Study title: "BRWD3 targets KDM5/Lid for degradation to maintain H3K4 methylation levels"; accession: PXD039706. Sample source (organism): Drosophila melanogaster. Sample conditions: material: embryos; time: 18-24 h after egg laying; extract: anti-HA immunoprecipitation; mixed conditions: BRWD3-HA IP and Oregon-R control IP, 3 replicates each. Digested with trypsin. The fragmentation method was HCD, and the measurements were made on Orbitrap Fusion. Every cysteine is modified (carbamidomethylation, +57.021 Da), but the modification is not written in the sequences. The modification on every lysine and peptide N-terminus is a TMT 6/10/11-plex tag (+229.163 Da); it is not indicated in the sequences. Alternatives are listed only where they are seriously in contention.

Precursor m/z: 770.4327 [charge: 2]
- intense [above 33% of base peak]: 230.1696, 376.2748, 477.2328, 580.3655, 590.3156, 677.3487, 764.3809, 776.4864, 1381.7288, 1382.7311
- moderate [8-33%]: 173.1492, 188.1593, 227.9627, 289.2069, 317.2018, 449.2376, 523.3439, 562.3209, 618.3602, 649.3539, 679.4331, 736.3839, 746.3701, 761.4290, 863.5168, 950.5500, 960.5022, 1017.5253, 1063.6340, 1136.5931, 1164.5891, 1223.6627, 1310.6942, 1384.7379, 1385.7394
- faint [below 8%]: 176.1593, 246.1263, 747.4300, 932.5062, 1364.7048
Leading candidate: SCLSSPVGFK, probability 0.99
Mods: only the fixed ones
Calculated monoisotopic mass: 1538.8532 Da
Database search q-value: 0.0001
Observed mass: 1538.851 Da
Order not fixed by the main ion series: none
Labelled peaks:
230.1696 cleaved tag
776.4864 y5
580.3655 y3
477.2328 b2
764.3809 b5
677.3487 b4
376.2748 y1
590.3156 b3
863.5168 y6
950.5500 y7
317.2018 b1
736.3839 a5
523.3439 y2
562.3209 a3
449.2376 a2
960.5022 b7
746.3701 b5-H2O
1017.5253 b8
761.4290 prec-H2O++
649.3539 a4
289.2069 a1
1164.5891 b9
1136.5931 a9
1223.6627 y9
1063.6340 y8
679.4331 y4
932.5062 a7